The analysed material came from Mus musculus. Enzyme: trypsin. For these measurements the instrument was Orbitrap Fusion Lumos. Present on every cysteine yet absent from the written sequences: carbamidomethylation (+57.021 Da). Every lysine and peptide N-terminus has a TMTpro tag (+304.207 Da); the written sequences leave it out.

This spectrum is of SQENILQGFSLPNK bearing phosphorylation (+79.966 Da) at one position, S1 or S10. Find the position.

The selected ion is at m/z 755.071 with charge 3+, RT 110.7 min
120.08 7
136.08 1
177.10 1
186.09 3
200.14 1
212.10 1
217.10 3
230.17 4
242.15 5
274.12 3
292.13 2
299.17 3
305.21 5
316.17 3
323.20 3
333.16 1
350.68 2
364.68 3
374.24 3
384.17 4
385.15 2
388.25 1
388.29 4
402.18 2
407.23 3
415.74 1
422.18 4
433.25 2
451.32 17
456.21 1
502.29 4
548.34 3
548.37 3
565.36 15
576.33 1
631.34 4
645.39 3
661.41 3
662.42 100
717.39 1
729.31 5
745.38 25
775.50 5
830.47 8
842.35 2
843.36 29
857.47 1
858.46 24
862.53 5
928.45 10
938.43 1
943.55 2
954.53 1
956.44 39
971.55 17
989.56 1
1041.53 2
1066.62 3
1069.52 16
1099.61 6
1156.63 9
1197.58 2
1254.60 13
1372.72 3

The ions b4 at 843.36, b5 at 956.44 and b6 at 1069.52 fit S1 and not S10. S1 carries the modification: S(+79.97)QENILQGFSLPNK.

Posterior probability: 99%
Fragment matches: [(120.08, "Imm-F"), (186.09, "internal QG"), (212.10, "internal PN"), (242.15, "internal LQ"), (274.12, "internal GFS-H2O"), (292.13, "internal GFS"), (299.17, "internal LQG"), (305.21, "cleaved tag"), (323.20, "y3-NH3++"), (333.16, "internal QGF"), (388.25, "y4++"), (451.32, "y1"), (502.29, "b2-H3PO4"), (548.34, "y2-NH3"), (565.36, "y2"), (631.34, "b3-H3PO4"), (645.39, "y3-NH3"), (662.42, "y3"), (729.31, "b3"), (745.38, "b4-H3PO4"), (775.50, "y4"), (843.36, "b4"), (858.46, "b5-H3PO4"), (862.53, "y5"), (928.45, "a5"), (938.43, "b5-H2O"), (956.44, "b5"), (971.55, "b6-H3PO4"), (1041.53, "a6"), (1066.62, "y7"), (1069.52, "b6"), (1099.61, "b7-H3PO4"), (1156.63, "b8-H3PO4"), (1197.58, "b7"), (1254.60, "b8")]